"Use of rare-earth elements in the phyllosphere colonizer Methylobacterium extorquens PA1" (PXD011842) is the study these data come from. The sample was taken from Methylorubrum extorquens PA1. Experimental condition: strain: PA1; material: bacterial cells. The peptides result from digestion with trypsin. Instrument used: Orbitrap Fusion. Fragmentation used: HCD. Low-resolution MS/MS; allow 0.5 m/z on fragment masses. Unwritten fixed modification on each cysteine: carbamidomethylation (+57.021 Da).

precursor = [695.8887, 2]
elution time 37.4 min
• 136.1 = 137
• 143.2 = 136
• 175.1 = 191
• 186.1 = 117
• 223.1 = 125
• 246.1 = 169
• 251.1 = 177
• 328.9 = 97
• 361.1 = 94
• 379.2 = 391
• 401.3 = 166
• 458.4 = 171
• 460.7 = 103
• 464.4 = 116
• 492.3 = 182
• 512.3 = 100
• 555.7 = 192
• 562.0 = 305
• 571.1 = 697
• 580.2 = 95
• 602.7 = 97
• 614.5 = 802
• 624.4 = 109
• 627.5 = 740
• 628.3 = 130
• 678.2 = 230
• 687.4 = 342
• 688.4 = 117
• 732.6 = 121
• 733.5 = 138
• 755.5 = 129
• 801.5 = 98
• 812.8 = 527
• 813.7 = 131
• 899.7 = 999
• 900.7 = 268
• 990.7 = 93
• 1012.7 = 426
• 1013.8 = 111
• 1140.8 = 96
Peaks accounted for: 175.1 [y1+ +R] | 401.3 [y3+ +LI] | 627.5 [y5+ +PE] | 755.5 [y6+ +K] | 899.7 [y8+ +SG] | 1012.7 [y9+ +L] | 1140.8 [y10+ +Q] | 571.1 [y10++] | 614.5 [y11++ +S] | 251.1 [b2+ +YS] | 379.2 [b3+ +Q] | 492.3 [b4+ +L] | 990.7 [b9+] | 512.3 [y4-H2O+] | 562.0 [y10-H2O++] | 361.1 [b3-H2O+] | 223.1 [a2+] | 900.7 [y8+ 13C] | 1013.8 [y9+ 13C]
Proposed peptides:
1. YSQLSGKPELIR	firm, 99%
Modifications: none; Molecular formula: C62H103N17O19; Monoisotopic mass: 1389.7616 Da; Precursor error: +0.9 ppm; Cleavages seen: 8 of 11; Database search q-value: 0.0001; Order not fixed by the main ion series: S5-G6, P8-E9